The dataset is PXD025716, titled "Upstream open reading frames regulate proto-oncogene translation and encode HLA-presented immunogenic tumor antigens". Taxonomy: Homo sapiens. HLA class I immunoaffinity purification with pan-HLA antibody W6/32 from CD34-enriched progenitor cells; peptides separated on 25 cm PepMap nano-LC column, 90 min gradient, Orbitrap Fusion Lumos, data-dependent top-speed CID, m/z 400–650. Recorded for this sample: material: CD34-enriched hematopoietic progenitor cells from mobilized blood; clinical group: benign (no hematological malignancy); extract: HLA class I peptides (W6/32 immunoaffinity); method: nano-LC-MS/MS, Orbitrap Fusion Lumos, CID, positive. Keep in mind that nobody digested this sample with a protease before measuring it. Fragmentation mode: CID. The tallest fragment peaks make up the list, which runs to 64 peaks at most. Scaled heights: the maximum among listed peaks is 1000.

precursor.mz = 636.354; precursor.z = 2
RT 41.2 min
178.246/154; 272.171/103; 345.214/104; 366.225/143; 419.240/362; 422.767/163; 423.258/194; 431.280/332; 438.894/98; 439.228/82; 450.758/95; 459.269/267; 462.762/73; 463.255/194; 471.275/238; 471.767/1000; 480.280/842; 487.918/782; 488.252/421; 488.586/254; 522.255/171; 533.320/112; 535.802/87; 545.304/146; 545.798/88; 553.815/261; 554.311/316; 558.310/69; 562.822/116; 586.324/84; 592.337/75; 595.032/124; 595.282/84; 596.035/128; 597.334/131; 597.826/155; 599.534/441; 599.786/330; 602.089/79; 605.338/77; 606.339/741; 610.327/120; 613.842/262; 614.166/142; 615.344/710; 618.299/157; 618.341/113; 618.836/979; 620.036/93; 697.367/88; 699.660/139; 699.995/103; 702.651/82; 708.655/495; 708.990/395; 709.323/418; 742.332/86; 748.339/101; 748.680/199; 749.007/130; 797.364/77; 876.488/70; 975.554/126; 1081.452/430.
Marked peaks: 697.367 [y5] | 419.240 [b3 +RYV] | 366.225 [b5^2+ +RR] | 422.767 [b6^2+ +L] | 480.280 [b7^2+ +D] | 553.815 [b8^2+ +F] | 471.275 [b7-H2O^2+] | 471.767 [b7-NH3^2+] | 545.304 [b8-NH3^2+]
Candidate peptides:
* RYVRRLDFF, secure
Modifications: none | Elemental formula: C60H90N18O13 | Calculated monoisotopic mass: 1270.6935 Da | Matched intensity: 21% | Bonds covered: 6 of 8 | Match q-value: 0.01 | Neutral mass: 1270.693 Da | Order taken from the database: R1-V3